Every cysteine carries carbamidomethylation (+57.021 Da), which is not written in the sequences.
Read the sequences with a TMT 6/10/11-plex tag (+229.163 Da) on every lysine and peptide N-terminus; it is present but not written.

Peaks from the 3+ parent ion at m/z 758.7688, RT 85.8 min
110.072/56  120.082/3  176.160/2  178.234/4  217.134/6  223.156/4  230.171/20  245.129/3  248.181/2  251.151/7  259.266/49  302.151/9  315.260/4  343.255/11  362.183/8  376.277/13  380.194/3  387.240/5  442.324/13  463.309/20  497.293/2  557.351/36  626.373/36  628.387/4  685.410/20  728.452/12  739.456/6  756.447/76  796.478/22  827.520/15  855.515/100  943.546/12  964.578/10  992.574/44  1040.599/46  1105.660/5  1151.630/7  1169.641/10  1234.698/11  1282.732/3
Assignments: {"b7": 855.515, "b6": 756.447, "imm. H": 110.072, "y7": 1040.599, "b8": 992.574, "b3": 557.351, "y3": 626.373, "y5": 796.478, "y2": 463.309, "b5": 685.410, "intact tag": 230.171, "a7": 827.520, "b2": 442.324, "y1": 376.277, "a6": 728.452, "y6": 943.546, "b1": 343.255, "b10": 1234.698, "a8": 964.578, "y8": 1169.641, "int(PFG)": 302.151, "int(HLE-H2O)": 362.183, "y8-H2O": 1151.630, "int(HL)": 251.151, "y4": 739.456, "int(PF-CO)": 217.134, "b9": 1105.660, "a1": 315.260, "y2-H2O²⁺": 223.156, "b4": 628.387, "int(PF)": 245.129, "int(HLE)": 380.194, "imm. F": 120.082, "y9": 1282.732}
Candidate: LVN[Deamidated]AGAVHLEPFGIYSK
Estimated probability: 0.99
Close rivals: nothing close
Mods: deamidation on N3
Monoisotopic mass: 2273.2825 Da
Precursor mass error: +0.9 ppm
Explained intensity: 91%
Backbone bonds with an ion: 16 of 16
Precursor neutral mass: 2273.285 Da

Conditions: Sample: Bacillus subtilis PY79. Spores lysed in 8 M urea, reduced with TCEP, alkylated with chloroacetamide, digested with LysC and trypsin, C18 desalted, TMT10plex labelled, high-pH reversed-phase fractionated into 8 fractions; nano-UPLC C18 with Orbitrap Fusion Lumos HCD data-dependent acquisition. Conditions of this sample: strain: PY79; material: mature spores; extract: high pH reversed-phase peptide fraction; fraction: 6. The sample was digested using trypsin.